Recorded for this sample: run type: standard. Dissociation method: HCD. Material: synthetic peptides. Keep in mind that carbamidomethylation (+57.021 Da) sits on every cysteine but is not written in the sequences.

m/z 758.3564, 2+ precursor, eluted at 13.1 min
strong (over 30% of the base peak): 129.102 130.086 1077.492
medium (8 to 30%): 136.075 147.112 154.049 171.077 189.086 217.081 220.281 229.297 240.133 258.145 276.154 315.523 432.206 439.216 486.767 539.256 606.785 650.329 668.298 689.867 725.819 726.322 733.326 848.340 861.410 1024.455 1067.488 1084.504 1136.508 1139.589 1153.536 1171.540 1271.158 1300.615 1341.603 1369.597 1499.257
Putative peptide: SEKSYRPNDYEK
P(correct): 99%
Formula: C65H98N18O24; Precursor error: -1.2 ppm; Bond coverage: 6 of 11; Residues whose order the peaks leave open: S1-E2, Y5-D9
Fragment ions: y1-H2O (129.102), b9 (1077.492), y1-NH3 (130.086), y9 (1171.540), y1 (147.112), a2 (189.086), y2-H2O (258.145), a11 (1341.603), y8 (1084.504), b11 (1369.597), Imm-Y (136.075), b9++ (539.256), b2 (217.081), y3 (439.216), y9-H2O (1153.536), y2 (276.154), y8-NH3 (1067.488), b4 (432.206)